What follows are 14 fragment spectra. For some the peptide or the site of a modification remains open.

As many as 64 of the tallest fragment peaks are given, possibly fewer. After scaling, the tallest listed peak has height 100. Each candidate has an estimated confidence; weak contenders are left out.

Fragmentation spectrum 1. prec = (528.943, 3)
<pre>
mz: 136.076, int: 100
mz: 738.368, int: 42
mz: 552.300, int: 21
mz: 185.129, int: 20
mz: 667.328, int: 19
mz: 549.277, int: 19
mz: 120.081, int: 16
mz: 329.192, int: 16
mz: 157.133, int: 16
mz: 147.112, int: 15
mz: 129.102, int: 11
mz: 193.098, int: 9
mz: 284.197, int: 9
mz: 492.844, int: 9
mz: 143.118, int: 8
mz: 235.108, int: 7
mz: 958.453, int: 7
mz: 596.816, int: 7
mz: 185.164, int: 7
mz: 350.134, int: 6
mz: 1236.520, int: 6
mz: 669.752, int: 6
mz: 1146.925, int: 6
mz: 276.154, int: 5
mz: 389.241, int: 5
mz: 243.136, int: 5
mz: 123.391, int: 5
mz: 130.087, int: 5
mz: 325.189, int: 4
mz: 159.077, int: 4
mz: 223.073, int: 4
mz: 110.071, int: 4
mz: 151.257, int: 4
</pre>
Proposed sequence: IAVLETGYADYLEK, probability 99%
Modifications: none
Monoisotopic mass: 1583.8083 Da
Observed mass: 1583.807 Da
Ions assigned: 129.102 = y_1-H2O, 130.087 = y_1-NH3, 136.076 = imm Y, 147.112 = y_1, 157.133 = a_2, 159.077 = int. TG, 185.129 = b_2, 235.108 = int. YA, 243.136 = int. LE, 276.154 = y_2, 284.197 = b_3, 350.134 = int. YAD, 389.241 = y_3, 552.300 = y_4, 667.328 = y_5, 738.368 = y_6, 958.453 = y_8

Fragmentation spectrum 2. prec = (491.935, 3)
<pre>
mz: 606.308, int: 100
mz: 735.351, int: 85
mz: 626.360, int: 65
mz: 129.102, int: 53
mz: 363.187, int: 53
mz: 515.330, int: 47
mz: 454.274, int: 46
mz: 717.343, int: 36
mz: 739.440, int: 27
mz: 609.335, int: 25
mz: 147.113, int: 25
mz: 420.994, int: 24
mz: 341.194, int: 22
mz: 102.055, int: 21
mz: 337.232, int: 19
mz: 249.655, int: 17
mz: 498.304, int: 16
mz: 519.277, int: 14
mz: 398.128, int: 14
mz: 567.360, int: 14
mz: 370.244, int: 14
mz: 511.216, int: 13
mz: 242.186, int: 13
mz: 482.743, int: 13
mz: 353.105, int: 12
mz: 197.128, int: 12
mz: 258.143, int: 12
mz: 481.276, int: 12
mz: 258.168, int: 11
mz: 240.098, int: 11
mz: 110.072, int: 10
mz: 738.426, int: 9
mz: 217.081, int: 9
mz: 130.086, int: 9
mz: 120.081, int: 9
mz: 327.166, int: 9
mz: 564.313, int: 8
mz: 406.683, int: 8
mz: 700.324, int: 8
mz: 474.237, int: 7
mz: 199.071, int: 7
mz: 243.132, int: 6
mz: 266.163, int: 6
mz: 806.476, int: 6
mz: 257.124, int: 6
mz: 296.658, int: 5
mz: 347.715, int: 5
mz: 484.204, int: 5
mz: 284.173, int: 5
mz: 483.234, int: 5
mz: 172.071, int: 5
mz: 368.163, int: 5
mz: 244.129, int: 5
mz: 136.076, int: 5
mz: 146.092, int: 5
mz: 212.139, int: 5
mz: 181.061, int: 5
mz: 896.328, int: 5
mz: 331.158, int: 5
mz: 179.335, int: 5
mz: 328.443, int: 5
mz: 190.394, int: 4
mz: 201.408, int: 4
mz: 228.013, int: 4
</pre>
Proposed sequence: KLQQQIESGVSEK, probability 99%
Modifications: none
Monoisotopic mass: 1472.7835 Da
Protein's organism: Flavobacterium johnsoniae
Observed mass: 1472.783 Da
Ions assigned: 102.055 = imm E, 129.102 = y_1-H2O, 130.086 = y_1-NH3, 147.113 = y_1, 199.071 = int. ES-H2O, 217.081 = int. ES, 242.186 = b_2, 243.132 = int. IE, 244.129 = int. SGV, 249.655 = b_4 2+, 257.124 = int. QQ, 258.143 = y_2-H2O, 331.158 = int. SGVS, 363.187 = y_3, 370.244 = b_3, 481.276 = b_4-NH3, 498.304 = b_4, 519.277 = y_5, 606.308 = y_6, 609.335 = b_5-NH3, 626.360 = b_5, 717.343 = y_7-H2O, 735.351 = y_7, 739.440 = b_6

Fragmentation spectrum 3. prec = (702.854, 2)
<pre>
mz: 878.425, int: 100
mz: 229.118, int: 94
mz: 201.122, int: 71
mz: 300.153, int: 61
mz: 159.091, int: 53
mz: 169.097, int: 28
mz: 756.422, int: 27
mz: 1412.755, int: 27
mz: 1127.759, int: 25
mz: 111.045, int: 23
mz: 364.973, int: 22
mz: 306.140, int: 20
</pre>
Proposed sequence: DIALNPDYLENK, probability 90%
Modifications: none
Monoisotopic mass: 1403.6933 Da
Protein's organism: Flavobacterium johnsoniae
Observed mass: 1403.693 Da
Ions assigned: 201.122 = a_2, 229.118 = b_2, 300.153 = b_3, 878.425 = y_7

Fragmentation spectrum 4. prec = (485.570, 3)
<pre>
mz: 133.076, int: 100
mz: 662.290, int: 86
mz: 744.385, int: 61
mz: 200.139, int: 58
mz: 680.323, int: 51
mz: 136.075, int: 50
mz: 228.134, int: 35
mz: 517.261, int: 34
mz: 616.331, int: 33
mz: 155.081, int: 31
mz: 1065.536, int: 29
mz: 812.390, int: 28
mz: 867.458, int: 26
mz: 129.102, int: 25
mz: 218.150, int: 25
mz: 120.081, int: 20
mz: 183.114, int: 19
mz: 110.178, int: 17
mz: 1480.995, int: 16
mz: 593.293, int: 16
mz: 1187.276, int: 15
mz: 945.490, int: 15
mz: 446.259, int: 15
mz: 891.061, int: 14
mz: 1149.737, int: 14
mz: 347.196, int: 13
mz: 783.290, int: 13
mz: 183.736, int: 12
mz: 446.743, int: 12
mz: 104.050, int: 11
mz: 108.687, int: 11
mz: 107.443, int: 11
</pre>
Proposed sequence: FRDENLSM(+15.99)VEAK, probability 99%
Modifications: oxidation on M8
Monoisotopic mass: 1453.6871 Da
Protein's organism: Flavobacterium johnsoniae
Observed mass: 1453.688 Da
Ions assigned: 104.050 = imm M, 120.081 = imm F, 129.102 = y_1-H2O, 200.139 = y_2-H2O, 218.150 = y_2, 347.196 = y_3, 446.259 = y_4, 593.293 = y_5, 616.331 = y_6-CH4SO, 662.290 = b_5, 680.323 = y_6

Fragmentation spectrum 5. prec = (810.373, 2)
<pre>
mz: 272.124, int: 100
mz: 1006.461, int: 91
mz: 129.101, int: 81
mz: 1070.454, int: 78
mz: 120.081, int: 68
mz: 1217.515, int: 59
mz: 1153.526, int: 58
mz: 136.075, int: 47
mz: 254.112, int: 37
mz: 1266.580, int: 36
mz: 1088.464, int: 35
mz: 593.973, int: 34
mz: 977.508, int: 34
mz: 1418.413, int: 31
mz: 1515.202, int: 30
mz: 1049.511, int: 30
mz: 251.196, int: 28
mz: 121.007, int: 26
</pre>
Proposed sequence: STTLFSFM(+15.99)GENVDR, probability 60%
Observed mass: 1618.731 Da
Ions assigned: 120.081 = imm F, 272.124 = b_3-H2O, 1006.461 = y_9-CH4SO, 1070.454 = y_9, 1153.526 = y_10-CH4SO, 1217.515 = y_10

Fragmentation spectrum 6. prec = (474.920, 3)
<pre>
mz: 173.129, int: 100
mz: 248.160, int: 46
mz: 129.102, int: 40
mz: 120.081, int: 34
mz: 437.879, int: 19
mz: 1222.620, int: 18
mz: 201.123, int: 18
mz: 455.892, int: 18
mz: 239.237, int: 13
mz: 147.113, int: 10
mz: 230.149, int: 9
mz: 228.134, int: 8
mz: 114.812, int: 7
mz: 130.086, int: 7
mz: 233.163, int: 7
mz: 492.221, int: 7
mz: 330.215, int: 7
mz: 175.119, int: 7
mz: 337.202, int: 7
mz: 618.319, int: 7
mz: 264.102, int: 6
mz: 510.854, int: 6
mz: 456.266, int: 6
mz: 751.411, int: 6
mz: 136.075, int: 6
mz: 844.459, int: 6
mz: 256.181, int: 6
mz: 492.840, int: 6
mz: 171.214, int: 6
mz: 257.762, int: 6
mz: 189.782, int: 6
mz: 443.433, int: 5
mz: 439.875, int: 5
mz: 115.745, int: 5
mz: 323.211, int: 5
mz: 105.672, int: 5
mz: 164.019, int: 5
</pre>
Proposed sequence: SLLNDFKIEDTK, probability 90%
Modifications: none
Monoisotopic mass: 1421.7402 Da
Protein's organism: Flavobacterium johnsoniae
Observed mass: 1421.738 Da
Ions assigned: 120.081 = imm F, 129.102 = y_1-H2O, 130.086 = y_1-NH3, 147.113 = y_1, 173.129 = a_2, 201.123 = b_2, 228.134 = int. LN, 230.149 = y_2-H2O, 248.160 = y_2, 1222.620 = y_10

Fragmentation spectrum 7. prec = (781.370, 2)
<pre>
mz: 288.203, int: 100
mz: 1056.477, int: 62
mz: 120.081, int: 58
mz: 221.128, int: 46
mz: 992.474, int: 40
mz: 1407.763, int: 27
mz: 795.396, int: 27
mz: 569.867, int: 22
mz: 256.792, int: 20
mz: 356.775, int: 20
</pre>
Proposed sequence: FTSGINM(+15.99)TYQDIR, probability 50%; FTSGLNM(+15.99)TYQDIR, probability 40%
Observed mass: 1560.725 Da
Ions assigned, taking the likeliest candidate: 120.081 = imm F, 221.128 = a_2, 288.203 = y_2, 795.396 = y_6, 992.474 = y_8-CH4SO, 1056.477 = y_8

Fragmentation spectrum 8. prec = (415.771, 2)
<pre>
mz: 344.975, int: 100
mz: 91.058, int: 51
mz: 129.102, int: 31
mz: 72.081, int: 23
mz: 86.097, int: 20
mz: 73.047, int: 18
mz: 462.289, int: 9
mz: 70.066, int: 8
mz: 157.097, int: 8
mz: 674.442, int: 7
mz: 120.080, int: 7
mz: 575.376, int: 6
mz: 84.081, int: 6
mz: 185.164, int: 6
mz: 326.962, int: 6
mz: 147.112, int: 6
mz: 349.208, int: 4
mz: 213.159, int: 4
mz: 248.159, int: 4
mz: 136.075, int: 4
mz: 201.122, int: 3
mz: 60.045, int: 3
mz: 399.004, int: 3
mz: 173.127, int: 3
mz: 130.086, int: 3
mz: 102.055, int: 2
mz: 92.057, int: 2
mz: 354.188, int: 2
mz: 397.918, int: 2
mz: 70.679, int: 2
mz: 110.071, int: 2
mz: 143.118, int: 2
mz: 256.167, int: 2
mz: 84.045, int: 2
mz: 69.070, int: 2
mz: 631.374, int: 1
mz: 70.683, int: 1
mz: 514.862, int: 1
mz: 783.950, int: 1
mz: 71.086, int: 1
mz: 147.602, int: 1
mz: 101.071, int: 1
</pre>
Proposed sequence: GVVLITTK, probability 95%
Modifications: none
Monoisotopic mass: 829.5273 Da
Observed mass: 829.527 Da
Ions assigned: 72.081 = imm V, 84.081 = imm K-NH3, 86.097 = imm L/I, 129.102 = a_2, 130.086 = y_1-NH3, 147.112 = y_1, 157.097 = b_2, 248.159 = y_2, 256.167 = b_3, 349.208 = y_3, 462.289 = y_4, 575.376 = y_5, 674.442 = y_6

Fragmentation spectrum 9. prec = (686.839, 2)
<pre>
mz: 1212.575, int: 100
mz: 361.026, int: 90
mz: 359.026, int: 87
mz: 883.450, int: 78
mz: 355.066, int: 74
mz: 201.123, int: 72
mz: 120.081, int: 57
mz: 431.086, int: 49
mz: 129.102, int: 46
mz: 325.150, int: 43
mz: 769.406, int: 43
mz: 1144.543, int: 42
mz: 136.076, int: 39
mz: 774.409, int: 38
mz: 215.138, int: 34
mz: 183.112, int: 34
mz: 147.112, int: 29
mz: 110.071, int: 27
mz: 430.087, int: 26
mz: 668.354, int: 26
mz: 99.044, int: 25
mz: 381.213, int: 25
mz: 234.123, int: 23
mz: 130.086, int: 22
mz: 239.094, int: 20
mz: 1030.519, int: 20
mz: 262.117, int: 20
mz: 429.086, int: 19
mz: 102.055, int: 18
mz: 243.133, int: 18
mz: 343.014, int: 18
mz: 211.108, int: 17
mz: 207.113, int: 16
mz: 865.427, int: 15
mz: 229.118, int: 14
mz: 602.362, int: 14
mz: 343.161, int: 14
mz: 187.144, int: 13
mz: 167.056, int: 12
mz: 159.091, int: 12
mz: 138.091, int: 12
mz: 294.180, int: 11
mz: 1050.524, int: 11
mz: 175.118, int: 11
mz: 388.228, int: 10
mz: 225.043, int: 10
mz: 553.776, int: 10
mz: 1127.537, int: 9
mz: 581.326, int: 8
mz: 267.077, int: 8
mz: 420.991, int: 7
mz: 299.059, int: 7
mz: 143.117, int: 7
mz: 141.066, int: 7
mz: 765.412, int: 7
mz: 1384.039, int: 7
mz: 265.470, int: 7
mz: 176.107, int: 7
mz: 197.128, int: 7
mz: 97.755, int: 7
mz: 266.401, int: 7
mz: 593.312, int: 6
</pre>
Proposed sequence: EVNFNTSSISFK, probability 99%
Modifications: none
Monoisotopic mass: 1371.6670 Da
Protein's organism: Flavobacterium johnsoniae
Observed mass: 1371.663 Da
Ions assigned: 102.055 = a_1, 120.081 = imm F, 129.102 = y_1-H2O, 130.086 = y_1-NH3, 147.112 = y_1, 201.123 = a_2, 211.108 = b_2-H2O, 229.118 = b_2, 294.180 = y_2, 325.150 = b_3-H2O, 343.161 = b_3, 381.213 = y_3, 581.326 = y_5, 668.354 = y_6, 769.406 = y_7, 883.450 = y_8, 1030.519 = y_9, 1127.537 = y_10-NH3

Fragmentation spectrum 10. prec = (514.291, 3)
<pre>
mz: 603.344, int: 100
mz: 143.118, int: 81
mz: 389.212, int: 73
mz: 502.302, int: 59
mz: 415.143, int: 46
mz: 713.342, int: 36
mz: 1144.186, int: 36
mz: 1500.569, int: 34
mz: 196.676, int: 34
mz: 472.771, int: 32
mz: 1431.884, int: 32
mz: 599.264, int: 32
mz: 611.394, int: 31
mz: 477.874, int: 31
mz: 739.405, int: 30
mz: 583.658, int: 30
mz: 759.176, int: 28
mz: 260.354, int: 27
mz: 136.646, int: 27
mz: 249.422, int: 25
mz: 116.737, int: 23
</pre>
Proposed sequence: LPDSDLAIITIGQGK, probability 60%
Observed mass: 1539.851 Da
Ions assigned: 389.212 = y_4, 415.143 = int. PDSD, 502.302 = y_5, 599.264 = int. PDSDLA, 603.344 = y_6

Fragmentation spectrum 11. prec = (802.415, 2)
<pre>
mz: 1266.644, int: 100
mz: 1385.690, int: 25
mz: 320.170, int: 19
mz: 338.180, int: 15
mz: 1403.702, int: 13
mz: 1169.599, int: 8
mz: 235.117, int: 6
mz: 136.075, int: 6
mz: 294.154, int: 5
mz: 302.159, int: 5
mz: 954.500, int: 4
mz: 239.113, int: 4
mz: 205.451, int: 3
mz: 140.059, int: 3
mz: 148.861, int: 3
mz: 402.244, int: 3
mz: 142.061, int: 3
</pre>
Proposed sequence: VTHPNTYFIENIR, probability 90%
Modifications: none
Monoisotopic mass: 1602.8154 Da
Protein's organism: Flavobacterium johnsoniae
Observed mass: 1602.815 Da
Ions assigned: 136.075 = imm Y, 235.117 = int. HP, 239.113 = int. TH, 320.170 = b_3-H2O, 338.180 = b_3, 402.244 = y_3, 954.500 = y_7, 1169.599 = y_9, 1266.644 = y_10, 1385.690 = y_11-H2O, 1403.702 = y_11

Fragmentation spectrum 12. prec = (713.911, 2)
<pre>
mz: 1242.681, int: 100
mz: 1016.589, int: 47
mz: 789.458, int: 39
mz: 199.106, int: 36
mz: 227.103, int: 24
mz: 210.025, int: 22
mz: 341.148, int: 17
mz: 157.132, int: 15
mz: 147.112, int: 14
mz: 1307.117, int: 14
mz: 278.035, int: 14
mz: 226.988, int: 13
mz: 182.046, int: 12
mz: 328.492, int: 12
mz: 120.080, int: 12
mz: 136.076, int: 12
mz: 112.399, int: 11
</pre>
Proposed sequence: IAPENIETISVLK, probability 90%
Modifications: none
Monoisotopic mass: 1425.8079 Da
Protein's organism: Flavobacterium johnsoniae
Observed mass: 1425.807 Da
Ions assigned: 147.112 = y_1, 157.132 = a_2, 199.106 = int. PE-CO, 227.103 = int. PE, 341.148 = int. PEN, 789.458 = y_7, 1016.589 = y_9, 1242.681 = y_11

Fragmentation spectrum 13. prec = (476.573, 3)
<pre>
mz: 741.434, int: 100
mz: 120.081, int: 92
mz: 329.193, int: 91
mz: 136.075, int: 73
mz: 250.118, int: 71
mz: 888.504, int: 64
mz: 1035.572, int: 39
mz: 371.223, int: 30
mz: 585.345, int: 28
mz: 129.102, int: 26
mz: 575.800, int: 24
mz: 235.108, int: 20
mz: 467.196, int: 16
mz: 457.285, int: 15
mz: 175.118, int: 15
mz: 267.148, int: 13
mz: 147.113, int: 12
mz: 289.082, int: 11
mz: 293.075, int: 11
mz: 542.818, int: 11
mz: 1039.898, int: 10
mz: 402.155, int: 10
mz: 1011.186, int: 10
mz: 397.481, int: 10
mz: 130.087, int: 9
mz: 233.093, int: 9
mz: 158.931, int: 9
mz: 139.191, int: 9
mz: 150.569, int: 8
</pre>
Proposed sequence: NYDFFGVQKPGR, probability 99%
Modifications: none
Monoisotopic mass: 1426.6993 Da
Protein's organism: Flavobacterium johnsoniae
Observed mass: 1426.697 Da
Ions assigned: 120.081 = imm F, 136.075 = imm Y, 175.118 = y_1, 250.118 = a_2, 329.193 = y_3, 371.223 = y_7 2+, 457.285 = y_4, 575.800 = y_10 2+, 585.345 = y_5, 741.434 = y_7, 888.504 = y_8, 1035.572 = y_9

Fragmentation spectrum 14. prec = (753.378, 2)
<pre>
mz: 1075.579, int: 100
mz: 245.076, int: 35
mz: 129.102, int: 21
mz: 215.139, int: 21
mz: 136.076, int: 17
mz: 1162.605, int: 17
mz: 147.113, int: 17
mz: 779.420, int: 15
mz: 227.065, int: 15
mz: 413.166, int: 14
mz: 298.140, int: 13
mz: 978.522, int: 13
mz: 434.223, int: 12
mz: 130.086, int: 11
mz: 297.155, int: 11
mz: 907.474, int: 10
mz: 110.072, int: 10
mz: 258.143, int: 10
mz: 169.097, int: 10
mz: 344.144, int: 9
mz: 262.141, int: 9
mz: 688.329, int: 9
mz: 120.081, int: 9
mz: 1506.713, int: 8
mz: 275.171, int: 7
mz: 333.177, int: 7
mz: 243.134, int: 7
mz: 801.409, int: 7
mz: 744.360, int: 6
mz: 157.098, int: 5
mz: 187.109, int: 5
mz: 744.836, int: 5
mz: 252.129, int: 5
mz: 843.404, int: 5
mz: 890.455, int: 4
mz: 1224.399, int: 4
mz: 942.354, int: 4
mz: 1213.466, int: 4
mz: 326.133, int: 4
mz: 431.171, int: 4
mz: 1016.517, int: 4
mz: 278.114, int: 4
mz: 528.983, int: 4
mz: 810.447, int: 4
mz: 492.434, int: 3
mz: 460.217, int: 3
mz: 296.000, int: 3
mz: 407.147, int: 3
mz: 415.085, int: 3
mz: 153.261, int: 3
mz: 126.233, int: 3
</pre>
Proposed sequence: EDVSPAQYDLIQK, probability 99%
Modifications: none
Monoisotopic mass: 1504.7409 Da
Protein's organism: Flavobacterium johnsoniae
Observed mass: 1504.741 Da
Ions assigned: 129.102 = y_1-H2O, 130.086 = y_1-NH3, 136.076 = imm Y, 147.113 = y_1, 169.097 = int. PA, 187.109 = int. VS, 227.065 = b_2-H2O, 245.076 = b_2, 258.143 = y_2-NH3, 275.171 = y_2, 297.155 = int. PAQ, 326.133 = b_3-H2O, 344.144 = b_3, 413.166 = b_4-H2O, 431.171 = b_4, 460.217 = int. PAQY, 688.329 = int. PAQYDL, 744.360 = precursor-H2O 2+, 779.420 = y_6, 890.455 = y_7-NH3, 907.474 = y_7, 978.522 = y_8, 1075.579 = y_9, 1162.605 = y_10

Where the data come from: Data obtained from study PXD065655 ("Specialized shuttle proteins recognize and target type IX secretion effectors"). The sample was prepared from Flavobacterium johnsoniae. The proteins underwent trypsin digestion. What were the spectra measured on? Q Exactive Plus. Note that fragments of known charge are reported as if singly charged.